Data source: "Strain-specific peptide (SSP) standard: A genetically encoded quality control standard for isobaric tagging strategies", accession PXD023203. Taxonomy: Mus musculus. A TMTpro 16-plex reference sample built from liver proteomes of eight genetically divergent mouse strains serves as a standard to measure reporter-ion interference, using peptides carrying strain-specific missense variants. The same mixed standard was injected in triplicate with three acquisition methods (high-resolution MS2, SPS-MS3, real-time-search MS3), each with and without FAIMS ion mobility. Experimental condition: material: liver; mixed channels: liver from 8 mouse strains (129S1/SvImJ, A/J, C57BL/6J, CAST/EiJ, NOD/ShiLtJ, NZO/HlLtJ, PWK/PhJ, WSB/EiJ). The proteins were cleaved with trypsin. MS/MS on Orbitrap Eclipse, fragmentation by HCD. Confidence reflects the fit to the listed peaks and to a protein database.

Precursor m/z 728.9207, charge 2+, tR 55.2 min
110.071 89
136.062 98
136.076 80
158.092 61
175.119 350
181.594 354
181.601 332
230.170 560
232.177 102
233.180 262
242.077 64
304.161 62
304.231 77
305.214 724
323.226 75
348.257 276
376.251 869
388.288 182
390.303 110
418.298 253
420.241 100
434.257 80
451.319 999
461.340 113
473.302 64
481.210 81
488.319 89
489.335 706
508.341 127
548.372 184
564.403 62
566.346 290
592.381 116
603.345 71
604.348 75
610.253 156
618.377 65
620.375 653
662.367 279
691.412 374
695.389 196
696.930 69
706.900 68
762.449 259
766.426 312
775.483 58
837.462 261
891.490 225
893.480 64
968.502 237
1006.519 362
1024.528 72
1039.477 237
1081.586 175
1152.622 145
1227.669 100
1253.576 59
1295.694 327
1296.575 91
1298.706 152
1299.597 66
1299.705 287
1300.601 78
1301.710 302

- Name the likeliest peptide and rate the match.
  [+304.2071]-ALMAAEDK[+304.2071] (99%)

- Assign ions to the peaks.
  305.214 = whole tag | 348.257 = a1 | 376.251 = b1 | 451.319 = y1 | 461.340 = a2 | 489.335 = b2 | 566.346 = y2 | 592.381 = a3 | 620.375 = b3 | 691.412 = b4 | 695.389 = y3 | 762.449 = b5 | 766.426 = y4 | 837.462 = y5 | 891.490 = b6 | 968.502 = y6 | 1006.519 = b7 | 1081.586 = y7

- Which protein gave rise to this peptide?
  Tropomyosin 1, alpha (Tpm1, Q8BP43), residues 206 to 213.

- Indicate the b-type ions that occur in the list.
  b1, b2, b3, b4, b5, b6 and b7.

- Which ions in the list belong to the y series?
  y1, y2, y3, y4, y5, y6 and y7.

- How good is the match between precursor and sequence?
  The theoretical m/z is 728.9199, which gives an error of +1.1 ppm.